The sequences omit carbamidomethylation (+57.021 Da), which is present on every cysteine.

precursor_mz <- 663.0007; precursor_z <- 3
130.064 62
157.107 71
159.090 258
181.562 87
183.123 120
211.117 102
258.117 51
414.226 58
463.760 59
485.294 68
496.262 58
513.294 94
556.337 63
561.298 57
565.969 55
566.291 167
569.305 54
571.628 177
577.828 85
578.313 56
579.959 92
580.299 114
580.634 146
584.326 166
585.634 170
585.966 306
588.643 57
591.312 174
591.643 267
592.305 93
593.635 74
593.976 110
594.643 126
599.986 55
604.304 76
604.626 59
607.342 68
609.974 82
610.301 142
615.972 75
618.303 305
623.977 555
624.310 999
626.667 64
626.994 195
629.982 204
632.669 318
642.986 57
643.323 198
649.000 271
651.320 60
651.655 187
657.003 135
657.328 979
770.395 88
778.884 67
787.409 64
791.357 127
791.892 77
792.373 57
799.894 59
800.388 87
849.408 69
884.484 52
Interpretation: RAWVAWRNRCQNRDV (prob. 0.99)
Modifications: only the fixed ones
Chemical formula: C84H131N33O22S
Calculated mass: 1985.9867 Da
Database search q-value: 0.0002
Protein: Lysozyme C (LYZ, P61626)
Position in protein: 125-139
Taxon: Homo sapiens
What each peak is:
657.328  precursor-NH3 3+
159.090  W immonium
584.326  b5
657.003  precursor-H2O 3+
791.357  y6
211.117  b2-NH3
513.294  b4
770.395  b6
778.884  y12-NH3 2+
556.337  a5
463.760  b7 2+
799.894  b12 2+
496.262  b4-NH3
414.226  b3

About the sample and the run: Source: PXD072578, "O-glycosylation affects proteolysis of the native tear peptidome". Source organism: Homo sapiens. Endogenous (native) tear fluid peptides were profiled to characterise circulating O-glycopeptides and how O-glycan proximity affects proteolytic cleavage. Tear fluid from two individual donors and one pooled sample was analysed label-free without enzymatic digestion. Recorded for this sample: material: tear fluid; extract: endogenous peptides (10 kDa filtrate). There was no protease digestion in this experiment. For these measurements the instrument was Orbitrap Eclipse and fragmentation was done by HCD.